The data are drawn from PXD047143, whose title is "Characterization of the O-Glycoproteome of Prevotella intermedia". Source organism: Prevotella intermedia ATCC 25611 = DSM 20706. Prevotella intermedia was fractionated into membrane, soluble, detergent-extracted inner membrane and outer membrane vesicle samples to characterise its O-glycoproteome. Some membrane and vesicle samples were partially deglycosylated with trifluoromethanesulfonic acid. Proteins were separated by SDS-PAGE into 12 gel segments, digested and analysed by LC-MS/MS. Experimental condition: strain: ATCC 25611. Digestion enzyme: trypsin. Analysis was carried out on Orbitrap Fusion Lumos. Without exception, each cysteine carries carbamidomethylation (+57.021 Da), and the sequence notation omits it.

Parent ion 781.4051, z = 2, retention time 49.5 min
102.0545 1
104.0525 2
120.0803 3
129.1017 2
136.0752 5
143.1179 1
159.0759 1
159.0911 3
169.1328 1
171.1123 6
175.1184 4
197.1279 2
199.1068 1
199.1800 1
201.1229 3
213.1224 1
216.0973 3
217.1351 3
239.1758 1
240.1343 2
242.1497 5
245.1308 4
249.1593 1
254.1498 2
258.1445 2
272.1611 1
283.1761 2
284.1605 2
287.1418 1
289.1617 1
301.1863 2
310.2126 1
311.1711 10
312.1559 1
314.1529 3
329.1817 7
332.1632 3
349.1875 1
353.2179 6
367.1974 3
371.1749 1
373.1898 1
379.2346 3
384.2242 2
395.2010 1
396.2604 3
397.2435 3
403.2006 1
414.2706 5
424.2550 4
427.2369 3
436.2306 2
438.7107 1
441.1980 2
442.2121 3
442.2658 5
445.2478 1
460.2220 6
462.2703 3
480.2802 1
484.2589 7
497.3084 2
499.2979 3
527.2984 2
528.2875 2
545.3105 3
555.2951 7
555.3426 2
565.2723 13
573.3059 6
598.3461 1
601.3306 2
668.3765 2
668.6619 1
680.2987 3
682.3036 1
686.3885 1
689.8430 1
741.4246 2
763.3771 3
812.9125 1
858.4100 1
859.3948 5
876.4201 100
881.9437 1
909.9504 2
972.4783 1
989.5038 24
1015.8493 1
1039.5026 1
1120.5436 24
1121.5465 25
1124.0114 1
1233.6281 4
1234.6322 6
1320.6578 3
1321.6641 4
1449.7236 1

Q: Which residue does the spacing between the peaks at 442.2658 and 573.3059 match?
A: The peaks are 131.0401 apart, matching methionine (M) with residue mass 131.0405.

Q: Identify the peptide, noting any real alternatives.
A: LGASLMIPVDEFNR
Est. probability: 99%

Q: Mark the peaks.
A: 102.0545 imm. E; 104.0525 imm. M; 120.0803 imm. F; 143.1179 a2; 159.0759 int AS; 169.1328 int PV-CO; 171.1123 b2; 175.1184 y1; 197.1279 int PV; 201.1229 int SL; 216.0973 int GAS; 217.1351 int LM-CO; 242.1497 b3; 245.1308 int LM; 254.1498 int ASL-H2O; 272.1611 int ASL; 289.1617 y2; 301.1863 a4; 310.2126 int IPV; 311.1711 b4-H2O; 312.1559 int PVD; 314.1529 int SLM-H2O; 329.1817 b4; 332.1632 int SLM; 403.2006 int ASLM; 414.2706 a5; 424.2550 b5-H2O; 436.2306 y3; 438.7107 y7^2; 441.1980 int PVDE; 442.2658 b5; 445.2478 int SLMI; 545.3105 a6; 555.2951 b6-H2O; 565.2723 y4; 573.3059 b6; 668.3765 b7-H2O; 680.2987 y5; 686.3885 b7; 858.4100 y7-H2O; 859.3948 y7-NH3; 876.4201 y7; 972.4783 y8-NH3; 989.5038 y8; 1120.5436 y9; 1121.5465 y9 13C; 1233.6281 y10; 1234.6322 y10 13C; 1320.6578 y11; 1321.6641 y11 13C